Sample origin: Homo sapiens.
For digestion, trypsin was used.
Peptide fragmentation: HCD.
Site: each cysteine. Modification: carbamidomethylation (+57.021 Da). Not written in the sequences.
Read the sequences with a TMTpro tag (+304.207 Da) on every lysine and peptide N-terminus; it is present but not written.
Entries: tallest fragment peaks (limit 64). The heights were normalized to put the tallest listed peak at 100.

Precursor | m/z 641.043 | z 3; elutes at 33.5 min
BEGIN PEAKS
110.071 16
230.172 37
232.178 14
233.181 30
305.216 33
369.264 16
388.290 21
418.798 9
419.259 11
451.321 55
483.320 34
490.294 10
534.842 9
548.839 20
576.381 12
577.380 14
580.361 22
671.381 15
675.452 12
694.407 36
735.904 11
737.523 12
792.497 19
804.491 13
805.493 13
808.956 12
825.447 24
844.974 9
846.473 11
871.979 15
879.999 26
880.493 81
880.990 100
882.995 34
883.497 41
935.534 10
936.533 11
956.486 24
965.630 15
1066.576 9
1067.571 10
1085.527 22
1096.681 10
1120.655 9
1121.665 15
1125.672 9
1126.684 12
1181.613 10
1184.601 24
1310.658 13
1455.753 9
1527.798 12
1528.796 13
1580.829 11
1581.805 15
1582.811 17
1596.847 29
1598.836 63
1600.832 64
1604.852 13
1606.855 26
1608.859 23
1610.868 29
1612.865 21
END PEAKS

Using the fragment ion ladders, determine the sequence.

The precursor at m/z 641.043 with charge 3+ has a neutral mass of 1920.107 Da.

y series from the C-terminal end, starting value H2O + H+ (19.018):
y1 451.321: +432.303 = K(+304.21)
y2 580.361: +129.040 = E
y3 694.407: +114.046 = N
y4 825.447: +131.040 = M
y5 956.486: +131.039 = M
y6 1085.527: +129.041 = E
y7 1184.601: +99.074 = V
Going from the last y ion to the whole peptide (MH+): 736.51 = K(+304.21) with the terminal +304.21

b series, N-terminal end first, starting from the mass of a proton (1.007):
b1 737.523: +736.516 = K(+304.21) with the terminal +304.21
b3 965.630: +228.107 = possibly D + L/I, or E + V, or M + P (order not shown)
b4 1096.681: +131.051 = M

The assignment is KVEMMNEK, and calculation gives its mass as 1920.099 Da.

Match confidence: very strong, 99%
Ions assigned: 305.216 is tag ion, 369.264 is b1^2, 418.798 is b2^2, 451.321 is y1, 483.320 is b3^2, 548.839 is b4^2, 580.361 is y2, 671.381 is b6^2, 694.407 is y3, 735.904 is b7^2, 737.523 is b1, 825.447 is y4, 956.486 is y5, 965.630 is b3, 1085.527 is y6, 1096.681 is b4, 1184.601 is y7